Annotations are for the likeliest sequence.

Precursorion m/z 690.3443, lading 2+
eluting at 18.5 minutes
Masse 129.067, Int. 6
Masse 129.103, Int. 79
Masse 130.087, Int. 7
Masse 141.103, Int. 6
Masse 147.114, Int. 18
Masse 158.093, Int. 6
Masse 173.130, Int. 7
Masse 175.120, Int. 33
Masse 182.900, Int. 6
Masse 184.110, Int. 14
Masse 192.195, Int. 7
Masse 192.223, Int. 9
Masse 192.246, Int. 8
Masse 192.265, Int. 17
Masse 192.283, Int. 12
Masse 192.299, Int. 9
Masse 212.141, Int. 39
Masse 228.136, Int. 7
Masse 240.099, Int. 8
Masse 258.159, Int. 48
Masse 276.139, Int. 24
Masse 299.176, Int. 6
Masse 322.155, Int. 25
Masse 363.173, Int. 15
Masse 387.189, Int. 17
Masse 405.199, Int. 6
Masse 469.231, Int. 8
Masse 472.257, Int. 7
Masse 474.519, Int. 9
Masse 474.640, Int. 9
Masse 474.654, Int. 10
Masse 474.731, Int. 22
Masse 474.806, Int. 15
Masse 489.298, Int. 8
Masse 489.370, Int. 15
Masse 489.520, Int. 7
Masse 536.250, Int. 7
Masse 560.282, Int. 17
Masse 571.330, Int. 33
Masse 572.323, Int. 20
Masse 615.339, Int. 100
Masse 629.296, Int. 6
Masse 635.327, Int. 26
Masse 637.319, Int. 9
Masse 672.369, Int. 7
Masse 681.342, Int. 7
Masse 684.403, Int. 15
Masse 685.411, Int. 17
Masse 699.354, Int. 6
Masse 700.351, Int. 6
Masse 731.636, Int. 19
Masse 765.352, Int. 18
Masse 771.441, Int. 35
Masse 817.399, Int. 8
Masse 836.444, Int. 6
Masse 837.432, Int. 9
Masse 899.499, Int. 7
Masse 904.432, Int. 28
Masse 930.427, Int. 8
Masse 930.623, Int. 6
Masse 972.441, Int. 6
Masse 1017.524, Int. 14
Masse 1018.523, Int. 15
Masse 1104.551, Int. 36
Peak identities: {"147.11": "y1", "405.20": "y3", "615.34": "y5", "817.40": "y7", "904.43": "y8", "1017.52": "y9", "1104.55": "y10", "276.14": "b2", "363.17": "b3", "765.35": "b7", "129.10": "y1-H2O", "130.09": "y1-NH3", "387.19": "y3-H2O", "212.14": "b2-CH4SO", "299.18": "b3-CH4SO", "681.34": "precursor-H2O²⁺", "469.23": "internal PLEE", "1018.52": "y9+i"}
Putative peptide: M(+15.99)KSISSDPLEEK
How sure: very strong
Modifications: oxidation on M1 | Calculated mass: 1378.6650 Da | Mass error: +6.6 ppm | Explained intensity: 43% | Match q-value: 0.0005 | From protein: Structure-specific endonuclease subunit SLX4 (SLX4, Q8IY92) | Species: Homo sapiens | Precursor neutral mass: 1378.674 Da

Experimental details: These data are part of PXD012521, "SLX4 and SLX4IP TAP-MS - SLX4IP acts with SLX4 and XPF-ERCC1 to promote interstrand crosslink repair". This sample is of Homo sapiens origin. Conditions of this sample: strain: HEK293T; material: cells; treatment: untreated; extract: tandem affinity purification (streptavidin and S-protein beads). Protease for the digest: trypsin. MS2 spectra: HCD, acquired on Q Exactive.